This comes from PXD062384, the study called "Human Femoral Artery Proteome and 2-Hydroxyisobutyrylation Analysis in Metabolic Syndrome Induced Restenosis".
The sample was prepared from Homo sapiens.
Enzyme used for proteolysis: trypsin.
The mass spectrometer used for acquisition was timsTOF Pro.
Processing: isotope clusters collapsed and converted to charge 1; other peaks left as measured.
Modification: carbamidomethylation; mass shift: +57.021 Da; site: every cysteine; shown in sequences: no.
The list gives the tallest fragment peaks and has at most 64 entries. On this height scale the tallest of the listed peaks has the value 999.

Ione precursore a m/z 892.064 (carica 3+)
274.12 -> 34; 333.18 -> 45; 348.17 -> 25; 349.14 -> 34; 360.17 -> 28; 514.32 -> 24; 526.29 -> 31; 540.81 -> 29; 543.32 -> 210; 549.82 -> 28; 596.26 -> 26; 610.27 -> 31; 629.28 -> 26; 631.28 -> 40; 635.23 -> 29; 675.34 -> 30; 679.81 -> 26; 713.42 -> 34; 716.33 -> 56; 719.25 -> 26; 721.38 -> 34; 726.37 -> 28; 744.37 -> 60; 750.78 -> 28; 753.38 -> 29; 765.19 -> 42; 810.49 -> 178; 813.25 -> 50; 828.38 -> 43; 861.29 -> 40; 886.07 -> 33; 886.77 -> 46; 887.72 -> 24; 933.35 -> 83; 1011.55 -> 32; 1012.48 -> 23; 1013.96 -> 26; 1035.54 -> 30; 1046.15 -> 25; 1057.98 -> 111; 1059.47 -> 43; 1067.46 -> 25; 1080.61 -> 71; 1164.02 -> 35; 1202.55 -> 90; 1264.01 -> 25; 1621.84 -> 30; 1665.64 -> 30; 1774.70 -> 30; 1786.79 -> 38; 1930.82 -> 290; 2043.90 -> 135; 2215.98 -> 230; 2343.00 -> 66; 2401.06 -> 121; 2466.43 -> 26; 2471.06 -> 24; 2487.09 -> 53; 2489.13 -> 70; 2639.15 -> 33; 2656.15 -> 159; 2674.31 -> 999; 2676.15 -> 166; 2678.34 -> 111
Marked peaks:
333.18,y3 +GTR
543.32,y5 +PI
713.42,y7 +GI
810.49,y8 +P
1011.55,y10 +SN
1930.82,y18
2043.90,y19 +I
1057.98,y20^2 +A
2215.98,y21 +T
2401.06,y23 +GQ
274.12,b2 +WS
631.28,b6
744.37,b7 +I
526.29,y5-17
1013.96,y19-17^2
1164.02,y22-17^2
2471.06,y24-17
726.37,b7-18
886.07,precursor-18^3
Best match: WSGQTAICDNGAGYCSNPGIPIGTR with a sodium ion in place of a proton (+21.982 Da) (unlocalised), 0.40
Measured neutral mass: 2673.170 Da